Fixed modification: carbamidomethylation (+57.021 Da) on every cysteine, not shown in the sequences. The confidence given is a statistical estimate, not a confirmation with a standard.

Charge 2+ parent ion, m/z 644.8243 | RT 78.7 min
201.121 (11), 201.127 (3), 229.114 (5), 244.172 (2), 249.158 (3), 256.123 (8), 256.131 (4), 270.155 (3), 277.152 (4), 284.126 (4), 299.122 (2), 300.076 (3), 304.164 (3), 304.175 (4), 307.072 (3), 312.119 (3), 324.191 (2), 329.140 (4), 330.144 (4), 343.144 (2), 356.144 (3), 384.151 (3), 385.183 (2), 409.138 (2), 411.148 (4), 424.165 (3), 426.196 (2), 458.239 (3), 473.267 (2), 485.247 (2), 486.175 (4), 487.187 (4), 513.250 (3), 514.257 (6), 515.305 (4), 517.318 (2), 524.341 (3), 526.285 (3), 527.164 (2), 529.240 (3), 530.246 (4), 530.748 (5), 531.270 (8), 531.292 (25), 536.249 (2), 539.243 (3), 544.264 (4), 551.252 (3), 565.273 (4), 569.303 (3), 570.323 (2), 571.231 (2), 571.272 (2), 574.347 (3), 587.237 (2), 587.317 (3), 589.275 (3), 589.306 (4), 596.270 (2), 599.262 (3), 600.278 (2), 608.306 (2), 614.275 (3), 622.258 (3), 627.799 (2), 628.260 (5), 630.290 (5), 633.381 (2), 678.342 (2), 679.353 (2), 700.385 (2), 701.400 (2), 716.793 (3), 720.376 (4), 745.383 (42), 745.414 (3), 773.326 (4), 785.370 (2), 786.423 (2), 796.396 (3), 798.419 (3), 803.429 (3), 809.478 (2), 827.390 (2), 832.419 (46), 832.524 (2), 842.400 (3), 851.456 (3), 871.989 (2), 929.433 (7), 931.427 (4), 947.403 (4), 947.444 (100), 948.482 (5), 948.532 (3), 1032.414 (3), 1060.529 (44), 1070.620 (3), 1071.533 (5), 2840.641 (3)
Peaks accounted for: y2 at 304.16; y4 at 531.29; y6 at 745.38; y7 at 832.42; y8 at 947.44; y9 at 1060.53; y10^2 at 587.32; b2 at 229.11; b5 at 544.26; y4-NH3 at 514.26; y8-H2O at 929.43; b3-H2O at 324.19; a2 at 201.12
Possible sequences:
#1 DLLDSVDNLER	99%
Modified residues: none; Chemical formula: C53H89N15O22; Theoretical neutral mass: 1287.6307 Da; Matched intensity: 52%; Cleavages seen: 7 of 10; Protein: GrpE protein homolog, mitochondrial (mge1, O43047); Protein positions: 113-123; Organism: Schizosaccharomyces pombe; Order not fixed by the main ion series: V6-D7, N8-L9, E10-R11

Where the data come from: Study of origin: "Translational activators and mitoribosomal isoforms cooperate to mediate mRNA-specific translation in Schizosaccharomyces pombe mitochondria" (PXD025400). Organism(s): Schizosaccharomyces pombe 927. Experimental condition: material: mitochondria; extract: anti-cMyc immunoprecipitate. The protease here was trypsin. The instrument used was timsTOF Pro.